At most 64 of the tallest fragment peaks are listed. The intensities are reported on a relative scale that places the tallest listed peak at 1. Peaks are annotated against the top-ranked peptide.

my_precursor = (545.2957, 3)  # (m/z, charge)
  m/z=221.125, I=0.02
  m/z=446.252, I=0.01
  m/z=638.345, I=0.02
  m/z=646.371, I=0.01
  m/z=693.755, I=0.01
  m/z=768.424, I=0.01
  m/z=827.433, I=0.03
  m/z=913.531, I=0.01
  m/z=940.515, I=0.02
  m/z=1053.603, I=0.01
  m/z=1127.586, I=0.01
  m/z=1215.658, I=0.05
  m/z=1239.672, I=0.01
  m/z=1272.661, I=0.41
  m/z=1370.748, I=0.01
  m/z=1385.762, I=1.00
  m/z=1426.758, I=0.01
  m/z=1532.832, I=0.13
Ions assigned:
446.252,y4
646.371,y6
1215.658,y11
1385.762,y13
1532.832,y14
221.125,a2
Peptide: TFLGNRPTTSILADK (confidence 90%)
PTMs: none | Theoretical neutral mass: 1632.8835 Da | Cleavages seen: 5 of 14 | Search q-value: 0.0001 | Taxon: Periconia digitata | Observed mass: 1632.865 Da | Stretches of unproven order: L3-G4, N5-T9, S10-I11, L12-K15

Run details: In terms of species, the sample is from Periconia digitata. Sample conditions: strain: Y3 (CNCM I-4278); material: mycelium. The protease used was trypsin. Spectrometer: timsTOF Pro.